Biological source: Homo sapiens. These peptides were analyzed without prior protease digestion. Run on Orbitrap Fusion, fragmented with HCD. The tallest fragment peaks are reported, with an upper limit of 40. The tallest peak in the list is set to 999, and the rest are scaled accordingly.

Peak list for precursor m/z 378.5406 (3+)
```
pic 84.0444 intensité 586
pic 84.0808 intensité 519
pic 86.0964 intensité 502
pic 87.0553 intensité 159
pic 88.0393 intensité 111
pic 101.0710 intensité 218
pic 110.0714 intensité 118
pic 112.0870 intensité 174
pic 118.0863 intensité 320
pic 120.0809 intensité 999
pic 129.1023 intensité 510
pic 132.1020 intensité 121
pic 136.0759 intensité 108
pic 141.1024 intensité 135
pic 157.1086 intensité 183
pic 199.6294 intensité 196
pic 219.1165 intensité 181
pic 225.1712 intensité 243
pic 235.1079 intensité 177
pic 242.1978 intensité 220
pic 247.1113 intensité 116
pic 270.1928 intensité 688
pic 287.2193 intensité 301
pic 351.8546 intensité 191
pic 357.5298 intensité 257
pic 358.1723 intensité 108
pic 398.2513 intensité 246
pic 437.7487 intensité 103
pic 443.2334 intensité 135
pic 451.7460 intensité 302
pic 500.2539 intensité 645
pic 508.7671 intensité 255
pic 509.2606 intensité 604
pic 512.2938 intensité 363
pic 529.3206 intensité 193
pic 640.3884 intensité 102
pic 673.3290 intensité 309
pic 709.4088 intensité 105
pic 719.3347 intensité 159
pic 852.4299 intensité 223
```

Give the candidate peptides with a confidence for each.
  RLQGGKDFNV (0.99)

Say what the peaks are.
mz,ion
120.0809,imm(F)
270.1928,b2
500.2539,b9-NH3++
84.0444,imm(Q-NH3)
84.0808,imm(K-NH3)
86.0964,imm(L/I)
512.2938,b5
118.0863,y1
451.7460,b8++
508.7671,b9++
398.2513,b3
242.1978,a2
101.0710,imm(Q)
199.6294,b3++
112.0870,imm(R-NH3)
87.0553,imm(N)
719.3347,y7-NH3
443.2334,b8-NH3++
88.0393,imm(D)
358.1723,int GGKD
640.3884,b6

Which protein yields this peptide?
PDZ and LIM domain protein 7 (PDLIM7, Q9NR12), residues 17 to 26.